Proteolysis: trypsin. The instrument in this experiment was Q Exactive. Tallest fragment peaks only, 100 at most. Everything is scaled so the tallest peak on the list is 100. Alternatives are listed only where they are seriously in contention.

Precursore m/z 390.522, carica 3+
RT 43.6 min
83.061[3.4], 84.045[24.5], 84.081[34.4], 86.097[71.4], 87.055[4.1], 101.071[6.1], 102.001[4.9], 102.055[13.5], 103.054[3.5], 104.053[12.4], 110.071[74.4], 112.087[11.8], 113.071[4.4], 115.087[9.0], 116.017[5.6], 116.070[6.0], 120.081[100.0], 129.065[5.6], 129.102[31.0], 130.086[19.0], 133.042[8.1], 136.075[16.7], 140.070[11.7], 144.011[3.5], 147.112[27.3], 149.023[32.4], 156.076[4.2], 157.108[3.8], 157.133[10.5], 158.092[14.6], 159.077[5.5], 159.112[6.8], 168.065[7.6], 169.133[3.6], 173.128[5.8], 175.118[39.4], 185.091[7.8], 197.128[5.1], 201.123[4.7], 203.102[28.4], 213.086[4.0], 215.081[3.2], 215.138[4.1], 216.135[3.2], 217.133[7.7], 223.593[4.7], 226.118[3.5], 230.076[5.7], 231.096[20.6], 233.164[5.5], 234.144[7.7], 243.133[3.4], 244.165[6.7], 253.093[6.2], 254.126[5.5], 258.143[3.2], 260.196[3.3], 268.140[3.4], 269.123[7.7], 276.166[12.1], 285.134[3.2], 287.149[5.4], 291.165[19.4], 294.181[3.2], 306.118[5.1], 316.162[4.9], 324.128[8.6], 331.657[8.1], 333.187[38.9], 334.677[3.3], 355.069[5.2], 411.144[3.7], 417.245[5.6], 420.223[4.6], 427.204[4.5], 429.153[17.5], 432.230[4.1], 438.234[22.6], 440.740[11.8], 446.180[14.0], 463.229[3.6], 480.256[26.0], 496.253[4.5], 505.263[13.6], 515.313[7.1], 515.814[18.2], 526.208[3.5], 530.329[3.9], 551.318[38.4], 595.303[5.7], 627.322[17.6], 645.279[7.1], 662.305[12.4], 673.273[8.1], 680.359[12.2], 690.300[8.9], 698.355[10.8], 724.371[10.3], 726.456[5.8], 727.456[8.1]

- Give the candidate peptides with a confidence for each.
  C[+57.0215]ERPFFGTR
Posterior probability: 0.99

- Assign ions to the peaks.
  175.12,y1
276.17,y2
333.19,y3
480.26,y4
627.32,y5
724.37,y6
440.74,y7^2
505.26,y8^2
446.18,b3
223.59,b3^2
690.30,b5
157.11,y1-18
158.09,y1-17
316.16,y3-17
463.23,y4-17
432.23,y7-17^2
496.25,y8-18^2
429.15,b3-17
215.08,b3-17^2
526.21,b4-17
673.27,b5-17
133.04,a1
662.31,a5
84.05,imm E-18
102.06,imm E
112.09,imm R-17
120.08,imm F